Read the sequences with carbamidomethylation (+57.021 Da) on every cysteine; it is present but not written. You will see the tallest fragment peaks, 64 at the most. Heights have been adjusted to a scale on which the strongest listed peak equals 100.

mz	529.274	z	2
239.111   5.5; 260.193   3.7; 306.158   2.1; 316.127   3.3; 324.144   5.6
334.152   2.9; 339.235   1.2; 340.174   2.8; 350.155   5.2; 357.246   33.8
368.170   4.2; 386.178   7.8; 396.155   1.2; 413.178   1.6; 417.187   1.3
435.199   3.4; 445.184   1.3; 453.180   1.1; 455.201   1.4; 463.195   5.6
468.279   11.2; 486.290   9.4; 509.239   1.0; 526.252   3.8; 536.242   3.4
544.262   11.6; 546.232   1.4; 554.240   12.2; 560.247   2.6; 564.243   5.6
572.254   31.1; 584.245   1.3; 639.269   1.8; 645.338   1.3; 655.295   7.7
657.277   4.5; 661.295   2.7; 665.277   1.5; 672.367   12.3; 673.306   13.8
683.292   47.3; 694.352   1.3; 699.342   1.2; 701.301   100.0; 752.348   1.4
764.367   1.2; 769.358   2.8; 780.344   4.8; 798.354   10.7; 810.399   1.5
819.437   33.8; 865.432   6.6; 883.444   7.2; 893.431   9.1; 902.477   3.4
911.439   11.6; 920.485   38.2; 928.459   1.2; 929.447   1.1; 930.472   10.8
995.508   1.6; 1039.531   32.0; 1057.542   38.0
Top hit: HTFWEPIK
P(correct): 0.99
Lower-ranked matches: none
Mods: none; Elemental formula: C52H72N12O12; Monoisotopic mass: 1056.5393 Da; Intensity explained: 82%; Cleavages seen: 7 of 7; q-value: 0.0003; From protein: Epididymal secretory glutathione peroxidase (Gpx5, P21765); Protein positions: 168-175
Interpreted peaks: 239.111 is b2, 260.193 is y2, 306.158 is int. FW-28, 316.127 is int. WE, 334.152 is int. FW, 339.235 is y3-18, 357.246 is y3, 368.170 is b3-18, 386.178 is b3, 413.178 is int. WEP, 417.187 is int. TFW-18, 435.199 is int. TFW, 445.184 is int. FWE-18, 463.195 is int. FWE, 468.279 is y4-18, 486.290 is y4, 544.262 is a4, 554.240 is b4-18, 560.247 is int. FWEP, 564.243 is int. TFWE, 572.254 is b4, 672.367 is y5, 673.306 is a5, 683.292 is b5-18, 701.301 is b5, 780.344 is b6-18, 798.354 is b6, 819.437 is y6, 883.444 is a7, 893.431 is b7-18, 902.477 is y7-18, 911.439 is b7, 920.485 is y7, 1057.542 is precursor

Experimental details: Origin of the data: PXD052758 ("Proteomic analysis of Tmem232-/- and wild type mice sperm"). organism=Mus musculus. Experimental condition: material: sperm from caudal epididymis; time: 8 weeks old; multiplexed genotypes: Tmem232 knockout and wild type. Enzyme used for proteolysis: trypsin. These spectra were measured on timsTOF Pro. Processing: isotope clusters collapsed and converted to charge 1; other peaks left as measured.